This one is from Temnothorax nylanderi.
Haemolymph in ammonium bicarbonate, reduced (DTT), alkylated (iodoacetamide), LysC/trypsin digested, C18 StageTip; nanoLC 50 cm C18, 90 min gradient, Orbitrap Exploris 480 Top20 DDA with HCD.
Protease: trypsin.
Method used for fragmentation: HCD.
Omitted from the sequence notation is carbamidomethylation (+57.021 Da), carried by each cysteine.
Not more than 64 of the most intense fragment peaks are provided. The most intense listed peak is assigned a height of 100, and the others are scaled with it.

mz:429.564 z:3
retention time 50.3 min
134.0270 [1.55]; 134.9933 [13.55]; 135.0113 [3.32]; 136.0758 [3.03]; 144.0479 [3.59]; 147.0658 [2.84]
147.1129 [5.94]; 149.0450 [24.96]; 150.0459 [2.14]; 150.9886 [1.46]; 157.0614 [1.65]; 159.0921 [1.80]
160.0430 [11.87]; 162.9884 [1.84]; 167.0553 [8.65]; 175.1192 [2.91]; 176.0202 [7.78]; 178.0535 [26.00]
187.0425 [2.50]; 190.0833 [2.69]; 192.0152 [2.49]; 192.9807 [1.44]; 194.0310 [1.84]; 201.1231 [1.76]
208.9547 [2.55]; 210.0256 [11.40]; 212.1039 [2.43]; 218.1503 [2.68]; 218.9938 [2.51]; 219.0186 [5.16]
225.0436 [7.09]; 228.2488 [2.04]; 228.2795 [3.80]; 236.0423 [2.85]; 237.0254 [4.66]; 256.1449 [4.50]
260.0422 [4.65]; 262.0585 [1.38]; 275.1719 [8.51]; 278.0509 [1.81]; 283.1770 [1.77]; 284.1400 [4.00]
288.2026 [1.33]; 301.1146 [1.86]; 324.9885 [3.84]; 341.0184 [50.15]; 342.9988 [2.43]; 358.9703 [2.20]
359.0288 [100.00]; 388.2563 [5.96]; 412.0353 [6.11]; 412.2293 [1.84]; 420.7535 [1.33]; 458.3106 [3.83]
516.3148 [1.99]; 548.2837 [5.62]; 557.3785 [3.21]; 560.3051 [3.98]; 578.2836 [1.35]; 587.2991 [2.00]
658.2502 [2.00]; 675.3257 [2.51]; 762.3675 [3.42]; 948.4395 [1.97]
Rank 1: LKPWSN[Deamidated]GDIGAK, 90%
Modified residues: deamidation on N6
Formula: C58H91N15O18
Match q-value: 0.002
Observed mass: 1285.670 Da
Stretches of unproven order: K2-P3, G7-D8
Marked peaks: 147.11 y1; 159.09 imm W; 201.12 y2-NH3; 218.15 y2; 275.17 y3; 388.26 y4; 560.31 y6; 587.30 y11 2+; 675.33 y7; 762.37 y8; 948.44 y9